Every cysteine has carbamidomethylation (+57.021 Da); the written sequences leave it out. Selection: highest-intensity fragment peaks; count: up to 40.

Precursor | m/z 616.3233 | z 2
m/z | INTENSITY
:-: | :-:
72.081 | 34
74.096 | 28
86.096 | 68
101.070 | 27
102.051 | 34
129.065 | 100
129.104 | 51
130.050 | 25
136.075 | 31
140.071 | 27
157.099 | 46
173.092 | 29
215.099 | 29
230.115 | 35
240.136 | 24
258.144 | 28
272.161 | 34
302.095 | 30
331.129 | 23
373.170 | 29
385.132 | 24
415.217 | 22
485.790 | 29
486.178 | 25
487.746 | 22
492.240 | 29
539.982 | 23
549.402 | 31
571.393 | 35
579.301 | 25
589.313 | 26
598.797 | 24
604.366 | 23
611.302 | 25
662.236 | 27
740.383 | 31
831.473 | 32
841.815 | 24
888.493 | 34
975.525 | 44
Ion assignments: {"imm(V)": 72.081, "imm(L/I)": 86.096, "b3": 302.095, "y7": 831.473}
Candidate: ADDVDLMIIAR (60%)
Measured neutral mass: 1230.632 Da

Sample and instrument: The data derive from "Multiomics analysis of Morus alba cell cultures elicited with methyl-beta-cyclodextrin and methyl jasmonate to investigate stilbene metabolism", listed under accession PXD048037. The sample derives from Morus alba. Sample details: material: suspension culture cells; extract: total protein, phenol extraction, tryptic digest; time: 72 h. The enzyme used for digestion was trypsin. Fragmentation was carried out by CID, with 6550 iFunnel Q-TOF LC/MS as the instrument.